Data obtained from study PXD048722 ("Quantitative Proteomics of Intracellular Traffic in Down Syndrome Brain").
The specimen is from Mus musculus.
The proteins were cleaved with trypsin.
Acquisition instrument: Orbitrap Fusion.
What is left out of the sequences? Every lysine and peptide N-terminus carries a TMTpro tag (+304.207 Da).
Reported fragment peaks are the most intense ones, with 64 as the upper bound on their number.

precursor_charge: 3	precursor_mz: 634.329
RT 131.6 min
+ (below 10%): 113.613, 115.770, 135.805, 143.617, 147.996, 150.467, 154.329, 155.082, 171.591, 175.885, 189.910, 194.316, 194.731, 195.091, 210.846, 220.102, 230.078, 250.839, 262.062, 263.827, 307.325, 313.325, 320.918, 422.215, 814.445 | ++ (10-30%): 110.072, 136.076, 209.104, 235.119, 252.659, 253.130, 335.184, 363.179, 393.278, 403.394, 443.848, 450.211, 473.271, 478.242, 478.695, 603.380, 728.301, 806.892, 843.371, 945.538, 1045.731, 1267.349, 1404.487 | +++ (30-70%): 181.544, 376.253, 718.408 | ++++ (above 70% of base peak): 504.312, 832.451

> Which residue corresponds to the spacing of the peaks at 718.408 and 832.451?
For a gap of 114.043, the match is asparagine (N), with residue mass 114.043.

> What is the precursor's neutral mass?
Evaluating 3 × (m/z − 1.00728) gives 1899.965 Da.

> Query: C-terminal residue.
Proline (P)

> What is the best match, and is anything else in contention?
AQVDNLLYDSPGAHP [0.99]

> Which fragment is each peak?
504.31 [b2], 832.45 [b5], 718.41 [b4], 376.25 [b1], 110.07 [immonium H], 363.18 [y4-H2O], 235.12 [y2-H2O], 136.08 [immonium Y], 603.38 [b3], 253.13 [y2], 945.54 [b6], 843.37 [y8], 478.24 [y5], 209.10 [int(AH)], 230.08 [int(DN)], 814.45 [b5-H2O], 155.08 [int(PG)]

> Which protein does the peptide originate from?
Spermatogenesis-associated protein 2-like protein (Spata2l, Q8BNN1), residues 412 to 426.

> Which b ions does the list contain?
b1, b2, b3, b4, b5 and b6.